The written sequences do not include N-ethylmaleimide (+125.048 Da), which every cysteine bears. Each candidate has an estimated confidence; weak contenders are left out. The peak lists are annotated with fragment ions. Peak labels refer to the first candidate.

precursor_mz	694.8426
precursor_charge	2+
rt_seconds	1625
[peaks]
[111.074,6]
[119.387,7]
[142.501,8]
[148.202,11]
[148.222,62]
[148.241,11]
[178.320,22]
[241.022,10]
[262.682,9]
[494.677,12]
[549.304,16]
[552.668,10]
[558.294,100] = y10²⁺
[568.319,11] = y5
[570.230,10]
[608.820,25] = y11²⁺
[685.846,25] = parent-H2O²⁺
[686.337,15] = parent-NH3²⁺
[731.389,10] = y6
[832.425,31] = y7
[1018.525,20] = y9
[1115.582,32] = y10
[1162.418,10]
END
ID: GDTPSVTYHAVNK - 0.99
Modifications: none
Error: -1.8 ppm
Share of listed intensity explained: 57%
Cleavages seen: 6 of 12
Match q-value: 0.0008
Precursor neutral mass: 1387.671 Da

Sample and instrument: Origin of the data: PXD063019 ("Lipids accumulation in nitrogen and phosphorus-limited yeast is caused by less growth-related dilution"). The study's record names Yarrowia lipolytica and Rhodotorula toruloides. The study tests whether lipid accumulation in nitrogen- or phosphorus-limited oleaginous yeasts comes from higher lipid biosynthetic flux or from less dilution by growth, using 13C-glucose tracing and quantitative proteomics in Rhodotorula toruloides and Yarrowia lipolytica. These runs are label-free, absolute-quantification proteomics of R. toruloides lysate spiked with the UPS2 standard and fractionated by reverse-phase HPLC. Sample details: strain: IFO0880; material: cells; method: label-free data-dependent acquisition, Orbitrap Fusion Lumos. The proteins underwent trypsin digestion. Fragmentation method: HCD.